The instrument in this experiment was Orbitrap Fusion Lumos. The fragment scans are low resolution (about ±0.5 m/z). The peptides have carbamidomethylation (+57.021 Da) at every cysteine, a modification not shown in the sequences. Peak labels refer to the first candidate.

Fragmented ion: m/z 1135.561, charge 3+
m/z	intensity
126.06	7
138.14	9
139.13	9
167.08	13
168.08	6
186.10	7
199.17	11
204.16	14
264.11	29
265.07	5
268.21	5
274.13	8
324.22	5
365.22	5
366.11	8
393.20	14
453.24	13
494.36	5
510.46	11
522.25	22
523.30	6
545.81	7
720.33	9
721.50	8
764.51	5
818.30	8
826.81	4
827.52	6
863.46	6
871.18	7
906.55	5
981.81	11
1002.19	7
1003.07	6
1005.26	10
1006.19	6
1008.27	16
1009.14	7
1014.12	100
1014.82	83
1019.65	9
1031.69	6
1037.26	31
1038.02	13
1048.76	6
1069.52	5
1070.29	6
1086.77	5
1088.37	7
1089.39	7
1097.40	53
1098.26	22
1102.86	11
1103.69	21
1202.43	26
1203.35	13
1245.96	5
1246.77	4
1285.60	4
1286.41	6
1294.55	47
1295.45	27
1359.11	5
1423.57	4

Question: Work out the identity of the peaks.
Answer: 764.51 is y7, 1019.65 is y10 +PAS, 510.46 is y10^2, 826.81 is y16^2, 1005.26 is y20^2, 1048.76 is y21^2 +S, 1097.40 is y22^2 +P, 1202.43 is y24^2 +PL, 1245.96 is y25^2 +S, 1294.55 is y26^2 +P, 981.81 is y29^3 +PEE, 1014.12 is y30^3 +P, 199.17 is b2 +TP, 366.11 is b3 +S(ph), 818.30 is b7, 1037.26 is y31-H3PO4^3, 268.21 is b3-H3PO4, 365.22 is b4-H3PO4, 720.33 is b7-H3PO4, 1102.86 is precursor-H3PO4^3

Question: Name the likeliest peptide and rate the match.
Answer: TPS(ph)PPEEPSPLPSPTASPNHTLAPASPAPARPR, 90% / T(ph)PSPPEEPSPLPSPTASPNHTLAPASPAPARPR, 5%

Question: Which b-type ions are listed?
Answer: b2, b3 and b7.